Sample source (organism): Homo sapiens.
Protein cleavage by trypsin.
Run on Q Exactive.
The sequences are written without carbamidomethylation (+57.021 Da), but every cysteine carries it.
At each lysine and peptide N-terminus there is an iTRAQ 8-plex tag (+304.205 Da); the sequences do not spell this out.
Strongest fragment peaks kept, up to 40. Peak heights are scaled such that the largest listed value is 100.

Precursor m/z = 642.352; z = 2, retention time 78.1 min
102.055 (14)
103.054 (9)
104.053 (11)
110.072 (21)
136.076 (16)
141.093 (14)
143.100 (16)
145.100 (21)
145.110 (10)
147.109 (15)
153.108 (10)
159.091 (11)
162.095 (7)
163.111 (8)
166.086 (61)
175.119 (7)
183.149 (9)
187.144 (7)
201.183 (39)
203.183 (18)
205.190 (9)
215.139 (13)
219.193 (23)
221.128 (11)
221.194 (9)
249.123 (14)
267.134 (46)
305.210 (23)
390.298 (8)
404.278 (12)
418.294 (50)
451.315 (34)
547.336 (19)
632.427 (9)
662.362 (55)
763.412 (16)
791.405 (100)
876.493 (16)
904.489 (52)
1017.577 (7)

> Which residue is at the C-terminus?
Phenylalanine, written F.

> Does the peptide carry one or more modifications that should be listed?
Nope.

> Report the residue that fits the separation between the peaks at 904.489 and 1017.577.
The distance between the peaks is 113.088, which fits the residue mass of leucine or isoleucine (L/I), 113.084.

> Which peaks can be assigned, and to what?
imm E 102.055; y1 166.086; internal IT-CO 187.144; internal IT 215.139; y2-H2O 249.123; y2 267.134; whole tag 305.210; a1 390.298; b1 418.294; b2 547.336; b3 662.362; a4 763.412; b4 791.405; a5 876.493; b5 904.489; b6 1017.577

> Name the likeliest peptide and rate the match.
IEDELITF (confidence 99%)

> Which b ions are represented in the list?
b1, b2, b3, b4, b5 and b6.

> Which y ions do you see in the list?
y1 and y2.